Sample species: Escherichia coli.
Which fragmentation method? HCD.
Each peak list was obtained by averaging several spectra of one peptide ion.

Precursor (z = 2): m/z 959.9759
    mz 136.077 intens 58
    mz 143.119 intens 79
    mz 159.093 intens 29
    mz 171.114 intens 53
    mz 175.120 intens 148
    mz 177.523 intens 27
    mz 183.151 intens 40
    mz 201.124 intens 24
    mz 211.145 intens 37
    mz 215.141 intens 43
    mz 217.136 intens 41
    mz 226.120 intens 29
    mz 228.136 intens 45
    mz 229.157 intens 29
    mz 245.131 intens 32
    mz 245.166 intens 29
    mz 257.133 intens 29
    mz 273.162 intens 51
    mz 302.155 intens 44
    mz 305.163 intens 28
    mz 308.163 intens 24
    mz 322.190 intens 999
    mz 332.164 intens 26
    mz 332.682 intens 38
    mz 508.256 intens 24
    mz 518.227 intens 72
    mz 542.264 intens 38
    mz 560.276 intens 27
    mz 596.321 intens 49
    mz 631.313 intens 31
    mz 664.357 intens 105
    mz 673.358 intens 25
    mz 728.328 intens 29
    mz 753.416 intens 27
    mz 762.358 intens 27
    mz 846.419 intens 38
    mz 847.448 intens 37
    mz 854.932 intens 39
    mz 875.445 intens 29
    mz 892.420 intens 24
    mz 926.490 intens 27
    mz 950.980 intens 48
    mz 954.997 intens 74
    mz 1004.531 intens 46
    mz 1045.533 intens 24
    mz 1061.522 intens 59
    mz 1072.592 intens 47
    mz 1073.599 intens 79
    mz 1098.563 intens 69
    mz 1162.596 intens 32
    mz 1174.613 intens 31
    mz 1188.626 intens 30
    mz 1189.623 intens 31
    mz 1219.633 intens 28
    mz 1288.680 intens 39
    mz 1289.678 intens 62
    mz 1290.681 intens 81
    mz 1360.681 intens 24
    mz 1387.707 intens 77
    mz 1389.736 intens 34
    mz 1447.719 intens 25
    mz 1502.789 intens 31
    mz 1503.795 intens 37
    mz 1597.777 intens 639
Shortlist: {"Q[-17.0265]VPFSGEIWIDRADFR": 0.99}
PTMs: cyclisation to pyroglutamate on Q1
Molecular formula: C89H127N23O25
Intensity explained: 62%
Backbone bonds with an ion: 8 of 15
Source protein: Glutamine--tRNA ligase (glnS, P00962)
Residues: 379-394
Matched peaks:
    mz 136.077 intens 58 n/a
    mz 143.119 intens 79 n/a
    mz 159.093 intens 29 imm W
    mz 171.114 intens 53 n/a
    mz 175.120 intens 148 y1
    mz 177.523 intens 27 n/a
    mz 183.151 intens 40 n/a
    mz 201.124 intens 24 n/a
    mz 211.145 intens 37 n/a
    mz 215.141 intens 43 n/a
    mz 217.136 intens 41 int PF-CO
    mz 226.120 intens 29 n/a
    mz 228.136 intens 45 n/a
    mz 229.157 intens 29 n/a
    mz 245.131 intens 32 int PF
    mz 245.166 intens 29 n/a
    mz 257.133 intens 29 n/a
    mz 273.162 intens 51 n/a
    mz 302.155 intens 44 n/a
    mz 305.163 intens 28 y2-NH3
    mz 308.163 intens 24 b3
    mz 322.190 intens 999 y2
    mz 332.164 intens 26 int PFS
    mz 332.682 intens 38 n/a
    mz 508.256 intens 24 y4
    mz 518.227 intens 72 int PFSGE
    mz 542.264 intens 38 b5
    mz 560.276 intens 27 n/a
    mz 596.321 intens 49 y9++
    mz 631.313 intens 31 int PFSGEI
    mz 664.357 intens 105 y5
    mz 673.358 intens 25 n/a
    mz 728.328 intens 29 b7
    mz 753.416 intens 27 n/a
    mz 762.358 intens 27 y6-NH3
    mz 846.419 intens 38 y14-NH3++
    mz 847.448 intens 37 n/a
    mz 854.932 intens 39 y14++
    mz 875.445 intens 29 y7-NH3
    mz 892.420 intens 24 n/a
    mz 926.490 intens 27 n/a
    mz 950.980 intens 48 p-H2O++
    mz 954.997 intens 74 n/a
    mz 1004.531 intens 46 n/a
    mz 1045.533 intens 24 n/a
    mz 1061.522 intens 59 y8-NH3
    mz 1072.592 intens 47 n/a
    mz 1073.599 intens 79 n/a
    mz 1098.563 intens 69 n/a
    mz 1162.596 intens 32 n/a
    mz 1174.613 intens 31 y9-NH3
    mz 1188.626 intens 30 n/a
    mz 1189.623 intens 31 n/a
    mz 1219.633 intens 28 n/a
    mz 1288.680 intens 39 n/a
    mz 1289.678 intens 62 n/a
    mz 1290.681 intens 81 n/a
    mz 1360.681 intens 24 y11-NH3
    mz 1387.707 intens 77 n/a
    mz 1389.736 intens 34 n/a
    mz 1447.719 intens 25 y12-NH3
    mz 1502.789 intens 31 n/a
    mz 1503.795 intens 37 n/a
    mz 1597.777 intens 639 b14